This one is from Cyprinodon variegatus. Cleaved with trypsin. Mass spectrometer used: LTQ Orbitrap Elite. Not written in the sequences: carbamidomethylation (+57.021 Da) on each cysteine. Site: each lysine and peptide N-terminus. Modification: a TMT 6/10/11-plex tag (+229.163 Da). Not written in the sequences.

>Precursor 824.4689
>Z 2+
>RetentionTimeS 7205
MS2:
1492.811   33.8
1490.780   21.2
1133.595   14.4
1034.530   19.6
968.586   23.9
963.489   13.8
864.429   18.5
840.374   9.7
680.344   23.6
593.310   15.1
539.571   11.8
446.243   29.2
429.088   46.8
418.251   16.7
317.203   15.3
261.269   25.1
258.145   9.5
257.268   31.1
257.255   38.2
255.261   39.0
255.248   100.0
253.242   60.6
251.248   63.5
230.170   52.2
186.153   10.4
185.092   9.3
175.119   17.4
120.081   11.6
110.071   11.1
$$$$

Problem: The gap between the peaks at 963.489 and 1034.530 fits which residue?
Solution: The spacing of 71.041 matches alanine (A), whose residue mass is 71.037.

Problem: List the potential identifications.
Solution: SEFSPSVAVVQIR [0.99]

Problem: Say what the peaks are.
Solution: y1 (175.119); y9 (968.586); b1 (317.203); b2 (446.243); b3 (593.310); b4 (680.344); b6 (864.429); b7 (963.489); b8 (1034.530); b9 (1133.595); a2 (418.251); int SVA (258.145); immonium F (120.081); whole tag (230.170)

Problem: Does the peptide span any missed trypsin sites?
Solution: There are none.

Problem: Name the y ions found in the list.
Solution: y1 and y9.

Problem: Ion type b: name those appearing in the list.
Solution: b1, b2, b3, b4, b6, b7, b8 and b9.